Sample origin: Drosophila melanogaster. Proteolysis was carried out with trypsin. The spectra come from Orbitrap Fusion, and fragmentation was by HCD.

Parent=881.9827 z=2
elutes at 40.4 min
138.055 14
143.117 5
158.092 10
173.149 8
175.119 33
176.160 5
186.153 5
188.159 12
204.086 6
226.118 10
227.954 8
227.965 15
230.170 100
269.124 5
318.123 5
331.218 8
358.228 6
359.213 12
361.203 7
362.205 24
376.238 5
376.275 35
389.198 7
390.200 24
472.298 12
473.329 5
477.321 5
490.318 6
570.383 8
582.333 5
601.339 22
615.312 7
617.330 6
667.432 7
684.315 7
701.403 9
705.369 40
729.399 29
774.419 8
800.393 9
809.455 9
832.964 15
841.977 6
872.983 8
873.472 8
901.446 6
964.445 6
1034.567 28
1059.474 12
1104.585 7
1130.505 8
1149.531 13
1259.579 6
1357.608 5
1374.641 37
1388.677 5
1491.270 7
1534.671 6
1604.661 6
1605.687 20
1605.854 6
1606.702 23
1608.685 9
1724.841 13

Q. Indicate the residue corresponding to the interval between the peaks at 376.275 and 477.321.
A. They sit 101.046 apart, and that matches threonine (T) (residue mass 101.048).

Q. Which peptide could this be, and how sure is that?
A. (tmt)-ELEQPQSSASTK(tmt)
Match probability: 99%

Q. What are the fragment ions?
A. 230.170 [whole tag] | 331.218 [a(1)] | 359.213 [b(1)] | 376.275 [y(1)] | 472.298 [b(2)] | 477.321 [y(2)] | 601.339 [b(3)] | 701.403 [a(4)] | 729.399 [b(4)] | 809.455 [y(6)] | 872.983 [prec-18^2] | 873.472 [prec-17^2] | 1034.567 [y(8)]

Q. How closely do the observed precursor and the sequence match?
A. Calculated m/z 881.9830 implies an error of -0.3 ppm.

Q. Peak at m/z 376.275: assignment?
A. The annotation at m/z 376.275 is y(1), which stands for the last residue (K), charge 1+.